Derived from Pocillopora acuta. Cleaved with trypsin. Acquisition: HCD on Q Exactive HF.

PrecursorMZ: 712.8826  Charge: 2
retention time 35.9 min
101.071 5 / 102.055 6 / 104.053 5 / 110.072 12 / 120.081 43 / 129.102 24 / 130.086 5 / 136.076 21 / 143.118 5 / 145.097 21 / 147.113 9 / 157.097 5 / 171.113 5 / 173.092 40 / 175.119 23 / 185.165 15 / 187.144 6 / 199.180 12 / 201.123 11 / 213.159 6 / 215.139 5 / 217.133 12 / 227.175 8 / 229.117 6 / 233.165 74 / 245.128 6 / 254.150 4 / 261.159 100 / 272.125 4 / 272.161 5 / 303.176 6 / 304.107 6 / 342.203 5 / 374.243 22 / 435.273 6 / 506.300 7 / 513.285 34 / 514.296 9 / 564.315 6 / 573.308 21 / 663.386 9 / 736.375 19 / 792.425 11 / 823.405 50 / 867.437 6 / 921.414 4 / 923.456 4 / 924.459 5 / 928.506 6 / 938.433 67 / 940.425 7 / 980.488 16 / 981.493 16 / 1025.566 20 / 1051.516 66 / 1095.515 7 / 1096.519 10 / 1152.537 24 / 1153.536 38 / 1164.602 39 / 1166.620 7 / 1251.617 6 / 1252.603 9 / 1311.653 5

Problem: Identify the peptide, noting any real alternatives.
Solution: IFILDSYGNVQR (99%)

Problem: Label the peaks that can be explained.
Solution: 175.12 is y1; 303.18 is y2; 573.31 is y5; 736.38 is y6; 823.41 is y7; 938.43 is y8; 1051.52 is y9; 1164.60 is y10; 1311.65 is y11; 261.16 is b2; 374.24 is b3; 921.41 is y8-NH3; 233.17 is a2; 199.18 is int(IL-CO); 201.12 is int(LD-CO); 227.18 is int(IL); 229.12 is int(LD); 342.20 is int(ILD); 101.07 is Imm-Q; 120.08 is Imm-F; 136.08 is Imm-Y

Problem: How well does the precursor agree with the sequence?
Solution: The m/z should be 712.8803 in theory, so the error is +3.3 ppm.